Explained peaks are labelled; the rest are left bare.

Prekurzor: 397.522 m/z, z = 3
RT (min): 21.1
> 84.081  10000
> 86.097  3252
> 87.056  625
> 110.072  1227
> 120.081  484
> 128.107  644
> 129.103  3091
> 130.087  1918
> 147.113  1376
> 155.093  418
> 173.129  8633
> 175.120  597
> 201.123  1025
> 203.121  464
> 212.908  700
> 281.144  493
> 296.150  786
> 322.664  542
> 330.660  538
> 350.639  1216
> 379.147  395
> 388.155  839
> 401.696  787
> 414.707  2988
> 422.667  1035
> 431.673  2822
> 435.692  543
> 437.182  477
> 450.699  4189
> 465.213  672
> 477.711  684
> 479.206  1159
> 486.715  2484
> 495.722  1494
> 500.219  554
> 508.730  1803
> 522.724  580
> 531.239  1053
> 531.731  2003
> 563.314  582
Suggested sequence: no peptide assigned

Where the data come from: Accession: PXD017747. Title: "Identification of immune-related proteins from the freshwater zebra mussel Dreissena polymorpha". The analysed material came from Dreissena polymorpha. The study looks for immune proteins of the zebra mussel Dreissena polymorpha by exposing pooled hemolymph ex vivo for 4 h to the protozoan Cryptosporidium parvum or to RNA poly I:C (a virus mimic), against unexposed controls. Hemocytes and plasma were analysed separately by label-free shotgun proteomics, with five replicates per condition and compartment. The digesting enzyme was trypsin. Spectra from Q Exactive HF.